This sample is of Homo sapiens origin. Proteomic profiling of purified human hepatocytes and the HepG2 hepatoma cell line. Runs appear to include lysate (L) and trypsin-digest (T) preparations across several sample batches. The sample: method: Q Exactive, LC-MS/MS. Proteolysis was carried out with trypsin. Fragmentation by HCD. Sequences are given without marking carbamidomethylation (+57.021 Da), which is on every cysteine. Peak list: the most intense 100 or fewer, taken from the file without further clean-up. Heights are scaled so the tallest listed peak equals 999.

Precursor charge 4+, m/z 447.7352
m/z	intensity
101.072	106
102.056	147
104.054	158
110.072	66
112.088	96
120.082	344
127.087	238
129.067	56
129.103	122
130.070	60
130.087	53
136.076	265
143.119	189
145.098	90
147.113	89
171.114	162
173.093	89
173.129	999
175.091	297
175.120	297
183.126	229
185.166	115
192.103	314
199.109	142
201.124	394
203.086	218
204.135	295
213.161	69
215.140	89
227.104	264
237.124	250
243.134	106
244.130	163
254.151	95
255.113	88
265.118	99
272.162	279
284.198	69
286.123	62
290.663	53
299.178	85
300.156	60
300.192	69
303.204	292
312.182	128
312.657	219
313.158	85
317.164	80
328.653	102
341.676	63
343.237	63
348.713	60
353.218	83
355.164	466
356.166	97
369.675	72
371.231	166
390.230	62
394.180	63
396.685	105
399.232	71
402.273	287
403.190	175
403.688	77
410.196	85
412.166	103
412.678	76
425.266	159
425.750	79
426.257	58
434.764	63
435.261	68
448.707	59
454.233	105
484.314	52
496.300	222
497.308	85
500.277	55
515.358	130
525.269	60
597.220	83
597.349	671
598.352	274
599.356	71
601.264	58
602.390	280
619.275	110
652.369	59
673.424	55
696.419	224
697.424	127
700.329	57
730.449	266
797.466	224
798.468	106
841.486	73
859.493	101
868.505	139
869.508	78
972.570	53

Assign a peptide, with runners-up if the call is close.
YTPEQVAMATVTALHR [99%]

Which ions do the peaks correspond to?
175.120 -> y1, 312.182 -> y2, 425.266 -> y3, 496.300 -> y4, 597.349 -> y5, 299.178 -> y5(2+), 696.419 -> y6, 348.713 -> y6(2+), 797.466 -> y7, 399.232 -> y7(2+), 868.505 -> y8, 500.277 -> y9(2+), 265.118 -> b2, 619.275 -> b5, 290.663 -> y5-NH3(2+), 390.230 -> y7-H2O(2+), 425.750 -> y8-H2O(2+), 601.264 -> b5-H2O, 700.329 -> b6-H2O, 237.124 -> a2, 254.151 -> internal ATV-H2O, 272.162 -> internal ATV, 355.164 -> internal PEQ, 454.233 -> internal PEQV, 525.269 -> internal PEQVA, 101.072 -> Imm-Q, 102.056 -> Imm-E, 104.054 -> Imm-M, 110.072 -> Imm-H, 112.088 -> Imm-R-NH3, 136.076 -> Imm-Y, 356.166 -> internal PEQ+i, 497.308 -> y4+i, 598.352 -> y5+i, 599.356 -> y5+2i, 697.424 -> y6+i, 798.468 -> y7+i, 869.508 -> y8+i

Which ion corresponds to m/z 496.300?
The ion observed at m/z 496.300 is y4. It represents the last 4 residues (ALHR), charge 1+.

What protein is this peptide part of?
Fructose-bisphosphate aldolase B (ALDOB, P05062), residues 244 to 259.